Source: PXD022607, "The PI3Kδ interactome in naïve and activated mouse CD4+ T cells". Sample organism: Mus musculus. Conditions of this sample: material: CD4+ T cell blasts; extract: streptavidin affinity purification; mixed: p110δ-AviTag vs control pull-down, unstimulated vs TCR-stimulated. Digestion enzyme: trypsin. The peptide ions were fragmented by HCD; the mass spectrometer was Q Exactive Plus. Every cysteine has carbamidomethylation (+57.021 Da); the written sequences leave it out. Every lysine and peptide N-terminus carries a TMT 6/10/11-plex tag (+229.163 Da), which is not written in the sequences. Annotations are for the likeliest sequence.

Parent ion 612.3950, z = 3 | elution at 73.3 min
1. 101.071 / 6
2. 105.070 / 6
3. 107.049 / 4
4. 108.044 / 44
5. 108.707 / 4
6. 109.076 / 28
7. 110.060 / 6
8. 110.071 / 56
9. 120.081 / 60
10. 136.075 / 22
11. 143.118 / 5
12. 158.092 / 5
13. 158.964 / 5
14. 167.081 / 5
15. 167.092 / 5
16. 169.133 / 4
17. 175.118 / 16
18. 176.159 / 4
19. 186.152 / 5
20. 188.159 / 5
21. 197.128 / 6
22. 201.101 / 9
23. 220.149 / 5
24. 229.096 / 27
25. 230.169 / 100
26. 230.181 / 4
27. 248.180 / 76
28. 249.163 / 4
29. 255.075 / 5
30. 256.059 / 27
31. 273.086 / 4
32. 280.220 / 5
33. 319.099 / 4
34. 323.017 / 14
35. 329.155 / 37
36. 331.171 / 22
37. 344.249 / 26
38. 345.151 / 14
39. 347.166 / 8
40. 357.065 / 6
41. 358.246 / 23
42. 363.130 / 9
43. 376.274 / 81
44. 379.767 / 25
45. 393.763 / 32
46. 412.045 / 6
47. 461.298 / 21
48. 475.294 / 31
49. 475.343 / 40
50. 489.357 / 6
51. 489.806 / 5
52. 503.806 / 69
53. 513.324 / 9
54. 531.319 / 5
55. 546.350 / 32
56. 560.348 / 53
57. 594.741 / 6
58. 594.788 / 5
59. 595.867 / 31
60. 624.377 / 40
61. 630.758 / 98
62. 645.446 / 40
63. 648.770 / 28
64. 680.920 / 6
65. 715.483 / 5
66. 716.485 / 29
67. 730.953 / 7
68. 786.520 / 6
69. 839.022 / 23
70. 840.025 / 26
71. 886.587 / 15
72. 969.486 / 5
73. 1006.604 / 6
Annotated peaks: 136.075 = immonium Y | 230.169 = cleaved tag | 358.246 = b3^2 | 376.274 = y1 | 393.763 = b4^2 | 475.294 = b5^2 | 475.343 = y2 | 503.806 = b6^2 | 560.348 = b7^2 | 595.867 = b8^2 | 624.377 = b9^2 | 645.446 = y4 | 680.920 = b10^2 | 715.483 = b3 | 716.485 = y5 | 786.520 = b4 | 886.587 = y7 | 1006.604 = b6
What it could be:
1. KGAAYGLAGLVK, 99%
Mods: only the fixed ones | Calculated monoisotopic mass: 1834.1649 Da | Mass error: -0.9 ppm | Precursor neutral mass: 1834.163 Da | Stretches of unproven order: K1-A3